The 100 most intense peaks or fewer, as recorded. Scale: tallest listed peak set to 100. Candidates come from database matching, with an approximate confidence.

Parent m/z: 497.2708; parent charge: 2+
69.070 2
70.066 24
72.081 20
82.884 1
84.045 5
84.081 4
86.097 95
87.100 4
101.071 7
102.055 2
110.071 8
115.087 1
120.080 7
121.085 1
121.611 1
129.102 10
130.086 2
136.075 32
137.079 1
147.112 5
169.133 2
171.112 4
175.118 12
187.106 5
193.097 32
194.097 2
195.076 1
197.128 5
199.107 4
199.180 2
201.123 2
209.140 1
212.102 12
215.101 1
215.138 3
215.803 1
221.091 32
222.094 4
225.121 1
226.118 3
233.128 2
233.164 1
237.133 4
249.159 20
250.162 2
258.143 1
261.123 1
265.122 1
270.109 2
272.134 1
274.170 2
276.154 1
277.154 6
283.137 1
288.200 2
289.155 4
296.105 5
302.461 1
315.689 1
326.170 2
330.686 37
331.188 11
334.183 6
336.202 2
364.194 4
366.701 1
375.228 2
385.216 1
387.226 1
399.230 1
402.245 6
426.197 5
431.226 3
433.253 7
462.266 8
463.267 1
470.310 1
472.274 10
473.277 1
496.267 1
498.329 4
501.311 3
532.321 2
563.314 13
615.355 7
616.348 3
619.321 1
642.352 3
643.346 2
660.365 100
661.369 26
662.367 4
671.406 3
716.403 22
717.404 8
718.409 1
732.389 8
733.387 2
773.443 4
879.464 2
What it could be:
- GYIPTSSLR (high, 99%)
Mods: none; From protein: EF-hand domain-containing protein (100118789, A0A7M7G977); Protein positions: 97-105; Species: Nasonia vitripennis; Order not shown by the fragments: G1-Y2
Labelled peaks:
mz,ion
660.37,y6
86.10,immonium L/I
330.69,y6++
221.09,b2
136.08,immonium Y
193.10,a2
661.37,y6 13C
70.07,immonium P
249.16,YI-CO internal
563.31,y5
175.12,y1
331.19,y6++ 13C
462.27,y4
277.15,YI internal
773.44,y7
87.10,immonium L/I 13C
199.11,PT internal
662.37,y6 13C2
222.09,b2 13C
171.11,PT-CO internal
642.35,y6-H2O
431.23,b4
201.12,SL internal
643.35,y6-NH3
375.23,y3
250.16,YI-CO internal 13C
288.20,y2
137.08,immonium Y 13C
463.27,y4 13C
387.23,y7++
Likely interfering peptide: VPVHVPQPYPVEK [z=3] - y1 147.11, b2 197.13, y2 276.15, b4 433.25, y4 472.27, b5 532.32, y6 732.39

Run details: The sample is from Nasonia vitripennis. The protease used was trypsin. Run on Q Exactive HF.